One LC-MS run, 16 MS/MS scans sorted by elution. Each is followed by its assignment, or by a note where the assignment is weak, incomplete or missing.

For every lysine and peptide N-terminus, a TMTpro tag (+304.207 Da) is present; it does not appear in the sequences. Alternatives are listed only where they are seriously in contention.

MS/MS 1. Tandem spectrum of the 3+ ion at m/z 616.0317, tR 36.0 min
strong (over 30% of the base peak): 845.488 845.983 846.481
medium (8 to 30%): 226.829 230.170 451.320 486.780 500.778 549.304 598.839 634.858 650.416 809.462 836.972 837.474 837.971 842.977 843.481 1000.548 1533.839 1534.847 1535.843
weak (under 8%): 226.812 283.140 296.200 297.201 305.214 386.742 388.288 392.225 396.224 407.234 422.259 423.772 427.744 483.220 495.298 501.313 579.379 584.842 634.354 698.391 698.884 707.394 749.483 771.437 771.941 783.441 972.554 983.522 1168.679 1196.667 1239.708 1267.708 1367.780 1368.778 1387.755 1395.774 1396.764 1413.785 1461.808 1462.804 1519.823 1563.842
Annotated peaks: y1 451.320; y2 579.379; y3 650.416; y4 749.483; y5++ 423.772; b7 1000.548; b7++ 500.778; b8++ 549.304; b9 1196.667; b9++ 598.839; b10 1267.708; b10++ 634.354; b11 1395.774; b11++ 698.391; b2-NH3 501.313; b5-NH3 783.441; b5-NH3++ 392.225; b6-NH3++ 427.744; b7-NH3 983.522; a7 972.554; a9 1168.679; a10 1239.708; a11 1367.780; internal-PGQ 283.140; internal-PVAQ 396.224; internal-PGQAE 483.220; cleaved tag 305.214; a11 isotope 1368.778
Possible peptides:
1. GRPGQAEPVAQK, probability 90%
Formula: C68[13C]14H138N20[15N]4O23
Error: +0.8 ppm
Precursor neutral mass: 1845.073 Da
Order taken from the database: G1-E7

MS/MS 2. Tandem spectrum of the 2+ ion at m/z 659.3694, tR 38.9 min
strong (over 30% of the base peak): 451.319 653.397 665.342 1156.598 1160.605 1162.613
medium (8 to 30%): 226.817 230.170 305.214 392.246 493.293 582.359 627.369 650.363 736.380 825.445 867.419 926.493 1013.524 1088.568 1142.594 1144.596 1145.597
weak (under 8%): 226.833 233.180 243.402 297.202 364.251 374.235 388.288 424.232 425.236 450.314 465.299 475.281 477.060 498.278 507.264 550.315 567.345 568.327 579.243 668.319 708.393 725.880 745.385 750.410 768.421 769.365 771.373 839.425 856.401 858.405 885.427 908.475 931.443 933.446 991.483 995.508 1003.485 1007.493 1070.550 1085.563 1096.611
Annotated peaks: y1 451.319; y2 582.359; y3 653.397; y4 768.421; y5 825.445; y6 926.493; b1 392.246; b2 493.293; b3 550.315; b4 665.342; b5 736.380; b6 867.419; y4-H2O 750.410; y6-H2O 908.475; b2-H2O 475.281; a1 364.251; a2 465.299; a6 839.425; p-H2O++ 650.363; cleaved tag 305.214
Possible peptides:
1. STGDAMK, probability 99%
Formula: C43[13C]14H98N10[15N]4O18S
Error: -1.0 ppm
Precursor neutral mass: 1316.724 Da
Order taken from the database: none

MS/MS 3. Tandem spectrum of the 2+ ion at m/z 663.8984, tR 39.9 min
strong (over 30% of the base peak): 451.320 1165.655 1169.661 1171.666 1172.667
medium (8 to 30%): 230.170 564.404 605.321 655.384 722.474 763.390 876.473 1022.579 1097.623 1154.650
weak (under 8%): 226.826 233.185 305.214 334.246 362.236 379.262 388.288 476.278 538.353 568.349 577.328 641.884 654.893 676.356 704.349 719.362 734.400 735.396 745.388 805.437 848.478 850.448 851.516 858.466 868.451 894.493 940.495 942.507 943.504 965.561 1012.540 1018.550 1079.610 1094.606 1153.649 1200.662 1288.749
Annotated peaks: y1 451.320; y2 564.404; y4 722.474; y5 851.516; y6 965.561; b1 362.236; b2 476.278; b3 605.321; b5 763.390; b6 876.473; b6-H2O 858.466; a3 577.328; a5 735.396; a6 848.478; p-H2O++ 654.893; p-NH3++ 655.384; cleaved tag 305.214
Possible peptides:
1. GNEGTIK, probability 95%
Formula: C45[13C]14H101N11[15N]4O18
Error: +1.7 ppm
Precursor neutral mass: 1325.782 Da
Order taken from the database: G4-T5

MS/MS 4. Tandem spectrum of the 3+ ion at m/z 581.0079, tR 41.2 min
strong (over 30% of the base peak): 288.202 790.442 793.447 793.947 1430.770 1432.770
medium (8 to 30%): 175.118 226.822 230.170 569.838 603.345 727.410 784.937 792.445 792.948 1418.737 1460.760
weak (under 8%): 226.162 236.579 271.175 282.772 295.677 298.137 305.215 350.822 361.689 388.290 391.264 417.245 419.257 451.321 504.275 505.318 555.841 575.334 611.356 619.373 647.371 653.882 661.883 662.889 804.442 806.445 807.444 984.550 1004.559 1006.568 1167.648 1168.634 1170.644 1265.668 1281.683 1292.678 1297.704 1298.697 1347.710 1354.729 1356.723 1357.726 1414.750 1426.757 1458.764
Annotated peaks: y1 175.118; y2 288.202; y3 417.245; y4 504.275; y5 603.345; y8++ 611.356; y9++ 661.883; b1 419.257; b4++ 505.318; b5++ 569.838; b6++ 619.373; b7++ 662.889; b8++ 727.410; y2-NH3 271.175; b7-H2O++ 653.882; a1 391.264; p-NH3+++ 575.334; cleaved tag 305.215
Possible peptides:
1. NTGKEVSEIR, probability 99%
Formula: C62[13C]14H131N17[15N]4O24
Error: -0.5 ppm
Precursor neutral mass: 1740.002 Da
Order taken from the database: G3-K4

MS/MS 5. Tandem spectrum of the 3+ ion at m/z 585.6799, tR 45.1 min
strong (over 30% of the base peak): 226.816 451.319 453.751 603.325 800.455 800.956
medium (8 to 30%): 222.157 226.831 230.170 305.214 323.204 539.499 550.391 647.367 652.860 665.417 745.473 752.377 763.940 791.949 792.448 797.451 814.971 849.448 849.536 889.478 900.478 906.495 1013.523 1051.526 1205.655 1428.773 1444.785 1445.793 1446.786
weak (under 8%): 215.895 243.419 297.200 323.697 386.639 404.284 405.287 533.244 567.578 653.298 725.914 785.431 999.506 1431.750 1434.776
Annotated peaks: y1 451.319; y2 550.391; y3 665.417; y5 849.536; b5 906.495; b5++ 453.751; b8 1205.655; b8++ 603.325; b9++ 652.860; b3-H2O++ 323.204; b3-NH3++ 323.697; b5-NH3 889.478; cleaved tag 305.214
Possible peptides:
1. TRTQDAIDVK, probability 90%
Formula: C63[13C]14H133N17[15N]4O24
Error: -0.3 ppm
Precursor neutral mass: 1754.018 Da
Order taken from the database: T1-D5, A6-I7

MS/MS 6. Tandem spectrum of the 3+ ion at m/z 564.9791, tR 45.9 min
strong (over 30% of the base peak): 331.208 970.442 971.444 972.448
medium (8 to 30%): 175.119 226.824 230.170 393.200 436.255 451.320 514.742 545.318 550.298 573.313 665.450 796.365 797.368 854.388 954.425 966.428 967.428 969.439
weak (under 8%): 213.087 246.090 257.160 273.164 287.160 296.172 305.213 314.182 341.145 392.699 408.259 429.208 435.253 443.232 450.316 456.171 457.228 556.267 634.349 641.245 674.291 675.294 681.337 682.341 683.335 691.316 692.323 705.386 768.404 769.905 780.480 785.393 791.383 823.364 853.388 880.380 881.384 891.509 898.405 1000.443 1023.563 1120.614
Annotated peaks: y1 451.320; y3 665.450; y4 780.480; y6 1023.563; y7 1120.614; b1 436.255; b2 573.313; b2++ 287.160; b4 785.393; b4++ 393.200; b5++ 457.228; b6++ 514.742; y5-NH3 891.509; b7-H2O++ 556.267; a1 408.259; a2 545.318; cleaved tag 305.213
Possible peptides:
1. MHPDQDTLK, probability 99%
Formula: C61[13C]14H123N15[15N]4O22S
Error: -0.4 ppm
Precursor neutral mass: 1691.915 Da
Order taken from the database: T7-L8
Probably co-isolated: MNMDGVR [z=2] - y1 175.119; y3 331.208; b2 550.298; b3 681.337; y6 691.316; b4 796.365; b5 853.388

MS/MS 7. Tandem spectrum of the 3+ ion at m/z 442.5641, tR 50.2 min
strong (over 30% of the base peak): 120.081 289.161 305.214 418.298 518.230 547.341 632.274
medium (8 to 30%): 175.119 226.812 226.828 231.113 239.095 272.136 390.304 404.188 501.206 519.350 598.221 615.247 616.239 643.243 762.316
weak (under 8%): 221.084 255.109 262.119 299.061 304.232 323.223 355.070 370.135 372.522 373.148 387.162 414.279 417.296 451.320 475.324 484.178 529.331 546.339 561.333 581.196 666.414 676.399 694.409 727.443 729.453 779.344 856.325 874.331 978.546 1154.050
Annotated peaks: y1 175.119; y2 289.161; y3 404.188; y4 518.230; y5 632.274; y6 779.344; b1 418.298; b2 547.341; b3 694.409; y2-NH3 272.136; y3-NH3 387.162; y4-NH3 501.206; y5-NH3 615.247; y6-NH3 762.316; b2-H2O 529.331; b3-H2O 676.399; a1 390.304; a2 519.350; a3 666.414; internal-FN 262.119; imm(F) 120.081; cleaved tag 305.214
Possible peptides:
1. LEFNNDNR, probability 99%
Formula: C50[13C]7H89N15[15N]2O19
Error: +0.6 ppm
Precursor neutral mass: 1324.670 Da
Order taken from the database: none

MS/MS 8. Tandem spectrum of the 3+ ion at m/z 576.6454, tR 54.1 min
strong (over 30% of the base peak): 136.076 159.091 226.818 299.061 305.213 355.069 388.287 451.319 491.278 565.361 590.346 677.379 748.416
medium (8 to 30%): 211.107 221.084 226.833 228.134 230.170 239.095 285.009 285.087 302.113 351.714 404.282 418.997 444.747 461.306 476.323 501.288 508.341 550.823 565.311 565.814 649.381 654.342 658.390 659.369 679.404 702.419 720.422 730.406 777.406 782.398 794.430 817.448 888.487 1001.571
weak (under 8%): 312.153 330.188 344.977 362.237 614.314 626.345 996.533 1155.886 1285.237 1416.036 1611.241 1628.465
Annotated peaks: y1 451.319; y2 565.361; y3 679.404; y4 794.430; b1 404.282; b2 461.306; b3 590.346; b4 677.379; b5 748.416; y4-NH3 777.406; b4-H2O 659.369; b5-H2O 730.406; a4 649.381; a5 720.422; imm(W) 159.091; cleaved tag 305.213
Possible peptides:
1. VGESAWDNNK, probability 99%
Formula: C63[13C]14H120N16[15N]4O24
Error: +0.5 ppm
Precursor neutral mass: 1726.914 Da
Order taken from the database: none

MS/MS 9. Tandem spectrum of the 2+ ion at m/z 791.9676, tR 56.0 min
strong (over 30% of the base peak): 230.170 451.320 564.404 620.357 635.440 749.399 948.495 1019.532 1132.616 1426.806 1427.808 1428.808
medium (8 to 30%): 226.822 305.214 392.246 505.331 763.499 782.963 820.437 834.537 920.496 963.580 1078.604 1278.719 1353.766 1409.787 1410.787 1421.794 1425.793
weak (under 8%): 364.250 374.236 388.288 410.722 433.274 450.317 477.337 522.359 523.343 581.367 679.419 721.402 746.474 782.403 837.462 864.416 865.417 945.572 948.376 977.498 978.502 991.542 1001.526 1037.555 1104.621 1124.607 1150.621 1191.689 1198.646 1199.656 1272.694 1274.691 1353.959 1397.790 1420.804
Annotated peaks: y1 451.320; y2 564.404; y3 635.440; y4 763.499; y5 834.537; y6 963.580; y7 1078.604; y8 1191.689; b1 392.246; b2 505.331; b3 620.357; b4 749.399; b5 820.437; b6 948.495; b7 1019.532; b8 1132.616; y4-NH3 746.474; y6-H2O 945.572; b7-H2O 1001.526; a1 364.250; a2 477.337; a4 721.402; a6 920.496; a7 991.542; a8 1104.621; p-H2O++ 782.963; cleaved tag 305.214
Possible peptides:
1. SLDEAQAIK, probability 99%
Formula: C57[13C]14H121N13[15N]4O22
Error: -1.1 ppm
Precursor neutral mass: 1581.921 Da
Order taken from the database: none

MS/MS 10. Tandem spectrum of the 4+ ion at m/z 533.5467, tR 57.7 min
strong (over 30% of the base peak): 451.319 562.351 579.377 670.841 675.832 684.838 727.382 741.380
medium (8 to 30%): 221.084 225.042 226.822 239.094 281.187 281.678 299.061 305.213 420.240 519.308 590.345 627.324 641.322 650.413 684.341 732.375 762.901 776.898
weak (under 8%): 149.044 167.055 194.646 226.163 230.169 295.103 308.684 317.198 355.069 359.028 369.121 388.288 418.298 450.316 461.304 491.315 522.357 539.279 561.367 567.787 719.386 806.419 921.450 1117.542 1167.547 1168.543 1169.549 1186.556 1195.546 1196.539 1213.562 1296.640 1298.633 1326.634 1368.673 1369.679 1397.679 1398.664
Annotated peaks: y1 451.319; y1++ 226.163; y2 579.377; y3 650.413; b1 420.240; b2 519.308; b3 590.345; b4 719.386; b5 806.419; b6 921.450; b7++ 539.279; b8++ 567.787; b9++ 641.322; b10 1368.673; b10++ 684.838; b11++ 741.380; b12++ 776.898; y2-H2O 561.367; y2-NH3++ 281.678; y3-NH3++ 317.198; y11-NH3++ 762.901; b8-NH3 1117.542; b10-H2O++ 675.832; b11-H2O++ 732.375; a2 491.315; a3 562.351; cleaved tag 305.213; b10 isotope 1369.679
Possible peptides:
1. DVAESDRGFSLAQK, probability 99%
Formula: C80[13C]14H153N21[15N]4O30
Error: +0.5 ppm
Precursor neutral mass: 2130.158 Da
Order taken from the database: none

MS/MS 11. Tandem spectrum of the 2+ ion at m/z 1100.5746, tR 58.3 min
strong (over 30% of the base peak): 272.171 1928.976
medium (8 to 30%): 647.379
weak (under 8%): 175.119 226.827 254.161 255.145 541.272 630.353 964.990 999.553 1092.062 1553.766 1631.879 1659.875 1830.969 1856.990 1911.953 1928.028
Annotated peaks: y1 175.119; y2 272.171; y5 541.272; y14 1553.766; b3 647.379; b12 1659.875; b15 1928.976; b15++ 964.990; y2-H2O 254.161; y2-NH3 255.145; b3-NH3 630.353; b6-NH3 999.553; b15-NH3 1911.953; a12 1631.879; p-NH3++ 1092.062
Possible peptides:
1. RADQIQWASGIEPGDPR, probability 45%
2. RADQIQWSAGIEPGDPR, probability 45%
More than one peptide fits the precursor and some of the fragments.
Precursor neutral mass: 2199.135 Da

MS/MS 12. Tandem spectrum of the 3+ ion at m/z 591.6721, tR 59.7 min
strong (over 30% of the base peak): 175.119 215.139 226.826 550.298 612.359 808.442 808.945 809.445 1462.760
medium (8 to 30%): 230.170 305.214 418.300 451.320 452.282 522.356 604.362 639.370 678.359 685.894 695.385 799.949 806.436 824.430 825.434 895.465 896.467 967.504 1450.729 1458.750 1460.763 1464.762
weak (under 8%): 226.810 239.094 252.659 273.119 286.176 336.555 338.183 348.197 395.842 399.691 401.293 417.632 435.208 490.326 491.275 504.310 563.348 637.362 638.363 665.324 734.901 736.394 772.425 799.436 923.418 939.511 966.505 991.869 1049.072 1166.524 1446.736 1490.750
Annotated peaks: y1 175.119; y4 550.298; y5 665.324; y7 923.418; y8++ 678.359; b1 418.300; b3++ 490.326; b5++ 612.359; b6++ 685.894; b8++ 799.949; y2-NH3 273.119; cleaved tag 305.214
Possible peptides:
1. IKEEDFIDR, probability 99%
Formula: C67[13C]14H131N15[15N]4O24
Error: -1.2 ppm
Precursor neutral mass: 1771.994 Da
Order taken from the database: I7-D8

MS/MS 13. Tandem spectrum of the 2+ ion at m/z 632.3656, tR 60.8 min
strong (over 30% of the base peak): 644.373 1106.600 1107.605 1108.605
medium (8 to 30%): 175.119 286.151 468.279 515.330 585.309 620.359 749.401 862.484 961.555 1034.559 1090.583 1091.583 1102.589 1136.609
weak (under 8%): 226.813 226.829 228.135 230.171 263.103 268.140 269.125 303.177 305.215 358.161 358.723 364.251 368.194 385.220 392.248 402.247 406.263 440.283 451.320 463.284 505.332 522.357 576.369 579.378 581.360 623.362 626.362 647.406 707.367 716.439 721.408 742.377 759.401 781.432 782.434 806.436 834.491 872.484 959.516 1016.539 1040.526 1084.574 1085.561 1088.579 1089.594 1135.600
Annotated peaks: y1 175.119; y2 303.177; y3 402.247; y4 515.330; y5 644.373; y6 759.401; y7 872.484; b1 392.248; b2 505.332; b3 620.359; b4 749.401; b5 862.484; b6 961.555; y2-NH3 286.151; y3-NH3 385.220; y5-H2O 626.362; y6-NH3 742.377; a1 364.251; a4 721.408; a5 834.491; p-H2O++ 623.362; internal-LDE 358.161; cleaved tag 305.215
Possible peptides:
1. SLDELVQR, probability 99%
Formula: C48[13C]7H95N13[15N]2O18
Error: +0.9 ppm
Precursor neutral mass: 1262.717 Da
Order taken from the database: none
Probably co-isolated: TGIAFDDSPVPAQNR [z=3] - b2 463.284; b3 576.369; y5 585.309; b4 647.406; y7 781.432

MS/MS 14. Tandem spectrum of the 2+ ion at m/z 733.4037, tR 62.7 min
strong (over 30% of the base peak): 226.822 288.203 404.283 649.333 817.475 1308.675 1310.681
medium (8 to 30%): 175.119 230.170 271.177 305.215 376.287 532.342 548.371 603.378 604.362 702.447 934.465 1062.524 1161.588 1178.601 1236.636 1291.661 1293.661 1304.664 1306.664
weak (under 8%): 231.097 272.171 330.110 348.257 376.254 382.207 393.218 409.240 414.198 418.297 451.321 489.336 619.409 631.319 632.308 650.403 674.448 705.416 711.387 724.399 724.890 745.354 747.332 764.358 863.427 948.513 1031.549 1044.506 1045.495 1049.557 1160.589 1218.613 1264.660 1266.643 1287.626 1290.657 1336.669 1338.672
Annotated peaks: y1 175.119; y2 288.203; y5 649.333; y6 764.358; y7 863.427; y8 934.465; y9 1062.524; b1 404.283; b2 532.342; b3 603.378; b4 702.447; b5 817.475; b6 948.513; b7 1049.557; b8 1178.601; y2-NH3 271.177; y5-H2O 631.319; y5-NH3 632.308; y6-NH3 747.332; y9-H2O 1044.506; y9-NH3 1045.495; b7-H2O 1031.549; b8-H2O 1160.589; b8-NH3 1161.588; a1 376.287; a4 674.448; p-H2O++ 724.399; p-NH3++ 724.890; internal-TE 231.097; internal-QAVD 414.198; cleaved tag 305.215
Possible peptides:
1. VQAVDMTELR, probability 99%
Formula: C56[13C]7H109N15[15N]2O20S
Error: -0.2 ppm
Precursor neutral mass: 1464.793 Da
Order taken from the database: none

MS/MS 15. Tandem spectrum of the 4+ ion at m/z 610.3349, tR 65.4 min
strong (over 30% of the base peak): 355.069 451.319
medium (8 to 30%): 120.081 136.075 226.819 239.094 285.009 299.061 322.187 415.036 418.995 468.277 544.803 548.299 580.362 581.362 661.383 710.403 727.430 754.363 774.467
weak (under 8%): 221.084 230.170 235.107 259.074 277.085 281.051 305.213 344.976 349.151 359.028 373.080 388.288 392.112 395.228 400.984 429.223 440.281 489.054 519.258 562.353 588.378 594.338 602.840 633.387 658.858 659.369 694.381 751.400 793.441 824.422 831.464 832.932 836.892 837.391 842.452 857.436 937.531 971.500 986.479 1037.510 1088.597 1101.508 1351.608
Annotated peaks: y1 451.319; y2 588.378; y4 831.464; y7 1088.597; y7++ 544.803; y8++ 594.338; y9++ 658.858; y10++ 694.381; y11++ 751.400; y12++ 832.932; b3 548.299; b4 661.383; b5 774.467; b6 937.531; y12-NH3++ 824.422; a4 633.387; internal-YNA 349.151; imm(Y) 136.075; cleaved tag 305.213
Possible peptides:
1. GGEIIYNAEVSGLNEHK, probability 99%
Formula: C95[13C]14H174N24[15N]4O34
Error: +0.3 ppm
Precursor neutral mass: 2437.310 Da
Order taken from the database: G1-E3, S11-L13, N14-E15
Probably co-isolated: YLEM(ox)EDFEK [z=3] - y2 580.362; b2 581.362; b3 710.403; y3 727.430; y4 842.452; b4 857.436; y5 971.500; b5 986.479; b6 1101.508

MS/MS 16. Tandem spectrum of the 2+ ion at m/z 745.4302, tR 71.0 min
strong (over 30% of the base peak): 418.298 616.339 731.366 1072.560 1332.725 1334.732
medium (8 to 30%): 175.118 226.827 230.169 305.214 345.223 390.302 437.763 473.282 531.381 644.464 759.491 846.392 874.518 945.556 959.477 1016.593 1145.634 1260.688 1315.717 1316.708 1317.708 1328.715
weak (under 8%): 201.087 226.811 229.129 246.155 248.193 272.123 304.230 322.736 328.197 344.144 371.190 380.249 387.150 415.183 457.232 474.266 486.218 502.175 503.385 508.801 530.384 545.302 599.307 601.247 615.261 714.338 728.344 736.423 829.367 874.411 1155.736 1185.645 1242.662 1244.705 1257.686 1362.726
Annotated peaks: y1 175.118; y2 246.155; y3 345.223; y4 474.266; y5 545.302; y6 616.339; y7 731.366; y8 846.392; y9 959.477; y10 1072.560; b1 418.298; b2 531.381; b3 644.464; b4 759.491; b5 874.518; b6 945.556; b7 1016.593; b8 1145.634; b9 1244.705; y2-NH3 229.129; y3-NH3 328.197; y7-NH3 714.338; y8-NH3 829.367; y8-NH3++ 415.183; a1 390.302; a2 503.385; p-H2O++ 736.423; internal-AE 201.087; internal-AAE 272.123; internal-IDD 344.144; internal-AAEV 371.190; internal-DAAE 387.150; cleaved tag 305.214
Possible peptides:
1. IIIDDAAEVAR, probability 99%
Formula: C59[13C]7H113N15[15N]2O21
Error: -0.9 ppm
Precursor neutral mass: 1488.846 Da
Order taken from the database: none

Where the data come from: The proteins underwent trypsin digestion. MS used: Orbitrap Fusion Lumos.